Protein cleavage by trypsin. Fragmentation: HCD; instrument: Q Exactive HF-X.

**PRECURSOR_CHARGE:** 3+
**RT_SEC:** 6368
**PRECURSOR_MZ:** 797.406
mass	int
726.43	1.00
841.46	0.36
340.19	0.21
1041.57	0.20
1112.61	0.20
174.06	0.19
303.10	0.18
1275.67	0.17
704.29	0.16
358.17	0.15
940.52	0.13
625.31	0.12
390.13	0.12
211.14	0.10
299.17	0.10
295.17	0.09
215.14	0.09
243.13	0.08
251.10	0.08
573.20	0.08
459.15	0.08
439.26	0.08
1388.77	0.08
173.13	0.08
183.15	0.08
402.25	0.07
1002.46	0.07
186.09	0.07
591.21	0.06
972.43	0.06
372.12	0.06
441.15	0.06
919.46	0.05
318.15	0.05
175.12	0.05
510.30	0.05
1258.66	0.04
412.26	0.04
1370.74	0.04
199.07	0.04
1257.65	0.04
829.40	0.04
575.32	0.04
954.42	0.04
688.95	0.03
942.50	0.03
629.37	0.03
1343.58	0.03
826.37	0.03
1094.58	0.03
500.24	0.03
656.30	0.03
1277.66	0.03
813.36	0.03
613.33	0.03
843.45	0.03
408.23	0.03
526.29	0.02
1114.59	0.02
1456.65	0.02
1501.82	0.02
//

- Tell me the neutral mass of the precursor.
  2389.196 Da = 3 × (m/z − 1.00728).

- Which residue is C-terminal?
  The residue is arginine (R).

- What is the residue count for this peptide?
  A total of 21 residues.

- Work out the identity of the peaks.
    174.06 b1
  175.12 y1
  186.09 internal-GQ
  299.17 internal-IGQ
  303.10 b2
  372.12 b3-H2O
  390.13 b3
  402.25 y3
  412.26 internal-IGQI
  459.15 b4-H2O
  573.20 b5-H2O
  591.21 b5
  629.37 y5
  704.29 b6
  726.43 y6
  841.46 y7
  940.52 y8
  1002.46 b9
  1041.57 y9
  1112.61 y10
  1257.65 y11-H2O
  1258.66 y11-NH3
  1275.67 y11
  1370.74 y12-H2O
  1388.77 y12

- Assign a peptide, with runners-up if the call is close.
  [Acetyl]-MESSNIGQILYATVDPNINIR - 99%

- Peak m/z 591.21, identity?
  For m/z 591.21, the assignment is b5: the first 5 residues (MESSN), charge 1+.

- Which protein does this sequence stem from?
  Importin subunit beta, putative (PF3D7_0815200, Q8IAY9), residues 1 to 21.

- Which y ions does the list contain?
  y1, y3, y5, y6, y7, y8, y9, y10, y11 and y12.